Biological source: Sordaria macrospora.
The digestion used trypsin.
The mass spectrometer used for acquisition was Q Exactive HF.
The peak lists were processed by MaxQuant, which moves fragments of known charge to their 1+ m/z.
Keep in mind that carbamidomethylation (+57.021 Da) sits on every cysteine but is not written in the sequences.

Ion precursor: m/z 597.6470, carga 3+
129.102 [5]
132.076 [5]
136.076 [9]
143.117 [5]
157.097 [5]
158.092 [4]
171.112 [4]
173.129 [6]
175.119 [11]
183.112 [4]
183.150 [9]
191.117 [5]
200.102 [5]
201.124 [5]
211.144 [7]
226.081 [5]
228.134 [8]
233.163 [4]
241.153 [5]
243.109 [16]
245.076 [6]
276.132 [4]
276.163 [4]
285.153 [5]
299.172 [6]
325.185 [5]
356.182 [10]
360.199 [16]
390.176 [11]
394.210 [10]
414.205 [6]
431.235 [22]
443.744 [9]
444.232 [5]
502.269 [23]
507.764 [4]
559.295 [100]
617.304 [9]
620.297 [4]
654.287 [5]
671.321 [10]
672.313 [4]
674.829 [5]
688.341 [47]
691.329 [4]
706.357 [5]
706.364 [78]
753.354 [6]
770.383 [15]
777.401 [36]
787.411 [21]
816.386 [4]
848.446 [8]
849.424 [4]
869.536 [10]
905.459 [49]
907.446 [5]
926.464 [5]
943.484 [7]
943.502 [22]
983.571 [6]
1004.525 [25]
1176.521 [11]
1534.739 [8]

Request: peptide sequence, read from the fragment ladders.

A neutral mass of 1789.919 Da follows from the precursor at m/z 597.6470 with charge 3+.

y-ion series, C-terminus onward, starting at 19.018 (water plus a proton):
y1 175.119: +156.101 = R
y3 360.199: +185.080 = maybe A + N, or G + Q; order not shown
y4 431.235: +71.036 = A
y5 502.269: +71.034 = A
y6 559.295: +57.026 = G
y7 706.364: +147.069 = F
y8 777.401: +71.037 = A
y9 848.446: +71.045 = A
y10 905.459: +57.013 = G
y11 1004.525: +99.066 = V
The last y ion falls 786.40 short of MH+, which corresponds to a gap, not read here

Stepping through the b ions from the N-terminus, beginning from a proton (1.007):
b2 243.109: +242.102 = maybe N + Q; order not shown
b3 390.176: +147.067 = F
b5 617.304: +227.128 = maybe A + R, or L/I + N, or Q + V; order not shown
b6 688.341: +71.037 = A
b7 787.411: +99.070 = V
b ion 943.502: +156.091 = maybe R, or G + V; order not shown

Combined: <242.102>F<227.128>AVVGAAFGAA<185.080>R. These steps give only the mass of each gap.

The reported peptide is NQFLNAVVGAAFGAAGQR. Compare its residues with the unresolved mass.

242.102: NQ, 242.102 by calculation
227.128: LN, 227.127 by calculation
185.080: GQ, 185.080 by calculation
Its calculated mass is 1789.922 Da, and the precursor gives 1789.919.

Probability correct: 99%
Ion assignments: 559.295 = y6 | 706.364 = y7 | 905.459 = y10 | 688.341 = b6 | 777.401 = y8 | 1004.525 = y11 | 502.269 = y5 | 431.235 = y4 | 943.502 = b9 | 787.411 = b7 | 243.109 = b2 | 360.199 = y3 | 770.383 = b7-NH3 | 175.119 = y1 | 390.176 = b3 | 671.321 = b6-NH3 | 617.304 = b5 | 228.134 = int LN | 848.446 = y9 | 299.172 = int LNA | 157.097 = int VG | 200.102 = int GAA | 226.081 = b2-NH3 | 129.102 = int VG-CO | 143.117 = int AV-CO | 171.112 = int AV | 158.092 = y1-NH3 | 276.132 = int QF